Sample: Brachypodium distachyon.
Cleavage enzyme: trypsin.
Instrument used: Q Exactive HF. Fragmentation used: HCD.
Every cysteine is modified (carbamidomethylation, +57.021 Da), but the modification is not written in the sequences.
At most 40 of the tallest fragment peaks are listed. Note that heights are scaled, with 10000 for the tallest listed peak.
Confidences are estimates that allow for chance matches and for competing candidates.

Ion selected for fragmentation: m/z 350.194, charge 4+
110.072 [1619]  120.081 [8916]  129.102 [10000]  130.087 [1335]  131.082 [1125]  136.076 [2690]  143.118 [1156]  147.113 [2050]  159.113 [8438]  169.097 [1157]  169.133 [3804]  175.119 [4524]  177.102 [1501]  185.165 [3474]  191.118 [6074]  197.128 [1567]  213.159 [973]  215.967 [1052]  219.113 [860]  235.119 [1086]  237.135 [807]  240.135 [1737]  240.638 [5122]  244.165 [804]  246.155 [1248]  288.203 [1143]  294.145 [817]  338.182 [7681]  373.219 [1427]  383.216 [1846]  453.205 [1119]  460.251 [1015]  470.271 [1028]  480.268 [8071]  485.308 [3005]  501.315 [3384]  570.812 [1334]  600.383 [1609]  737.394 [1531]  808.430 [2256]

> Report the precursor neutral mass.
By the relation M = (m/z − 1.00728) × 4, M is 1396.747 Da.

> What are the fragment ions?
- 175.119: y1 +R
- 338.182: y2 +Y
- 453.205: y3 +D
- 737.394: y6 +GVK
- 808.430: y7 +A
- 570.812: y10++ +GFK
- 460.251: y8-NH3++
- 240.135: b3-H2O
- 131.082: a2
- 120.081: imm F
- 136.076: imm Y

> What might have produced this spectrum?
1) ASVGFKAGVKDYR (confident, 99%)